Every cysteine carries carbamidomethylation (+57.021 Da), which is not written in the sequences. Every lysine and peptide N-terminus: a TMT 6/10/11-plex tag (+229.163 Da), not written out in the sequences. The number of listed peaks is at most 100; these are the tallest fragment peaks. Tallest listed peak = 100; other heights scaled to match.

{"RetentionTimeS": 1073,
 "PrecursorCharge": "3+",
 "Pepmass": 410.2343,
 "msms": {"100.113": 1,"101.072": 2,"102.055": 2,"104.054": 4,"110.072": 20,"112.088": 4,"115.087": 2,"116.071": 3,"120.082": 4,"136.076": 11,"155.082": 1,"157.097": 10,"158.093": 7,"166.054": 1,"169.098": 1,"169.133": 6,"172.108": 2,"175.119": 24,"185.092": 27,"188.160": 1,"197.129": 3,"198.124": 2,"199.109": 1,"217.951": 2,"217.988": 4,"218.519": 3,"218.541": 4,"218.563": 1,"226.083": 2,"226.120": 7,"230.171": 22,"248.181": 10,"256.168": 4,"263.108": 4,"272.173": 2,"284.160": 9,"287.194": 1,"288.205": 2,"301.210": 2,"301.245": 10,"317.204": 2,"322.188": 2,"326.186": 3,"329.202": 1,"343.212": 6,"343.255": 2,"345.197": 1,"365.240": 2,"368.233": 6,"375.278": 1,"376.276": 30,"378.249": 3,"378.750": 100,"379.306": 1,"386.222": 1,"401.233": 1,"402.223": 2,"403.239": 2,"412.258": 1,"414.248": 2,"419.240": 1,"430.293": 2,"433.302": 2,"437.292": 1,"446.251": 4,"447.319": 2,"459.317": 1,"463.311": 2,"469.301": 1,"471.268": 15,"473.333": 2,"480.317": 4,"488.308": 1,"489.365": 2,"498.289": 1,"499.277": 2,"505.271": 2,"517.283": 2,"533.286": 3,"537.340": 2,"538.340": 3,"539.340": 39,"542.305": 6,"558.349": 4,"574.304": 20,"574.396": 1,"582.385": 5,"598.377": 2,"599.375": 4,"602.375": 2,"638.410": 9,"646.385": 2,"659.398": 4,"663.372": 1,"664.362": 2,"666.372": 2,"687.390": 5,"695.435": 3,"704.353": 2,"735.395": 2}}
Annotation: 175.119 y_1 +R; 343.212 y_3 +PA; 172.108 y_3²⁺; 414.248 y_4 +A; 471.268 y_5 +G; 542.305 y_6 +A; 317.204 b_1 +S; 446.251 b_2 +E; 517.283 b_3 +A; 574.304 b_4 +G; 687.390 b_5 +L; 158.093 y_1-NH3; 326.186 y_3-NH3; 499.277 b_3-H2O; 659.398 a_5; 102.055 Imm-E; 112.088 Imm-R-NH3; 230.171 cleaved tag
Hits:
* SEAGLAGAPAR 99%
PTMs: only the fixed ones
Precursor error: +3.0 ppm
Explained intensity: 23%
Cleavages seen: 9 of 10
From protein: Adaptor related protein complex 3 subunit sigma 1 (Ap3s1, A0ABK0LFZ5)
Position in protein: 197-207
Protein's organism: Rattus norvegicus
Neutral mass: 1227.681 Da

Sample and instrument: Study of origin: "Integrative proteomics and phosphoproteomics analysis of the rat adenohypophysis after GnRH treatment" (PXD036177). The sample derives from Rattus norvegicus. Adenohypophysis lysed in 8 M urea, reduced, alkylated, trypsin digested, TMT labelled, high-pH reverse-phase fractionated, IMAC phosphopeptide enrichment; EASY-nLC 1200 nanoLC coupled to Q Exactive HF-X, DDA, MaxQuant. Sample conditions: material: adenohypophysis; multiplexed conditions: negative control and GnRH (gonadorelin) treated. Protease used: trypsin. These are HCD spectra.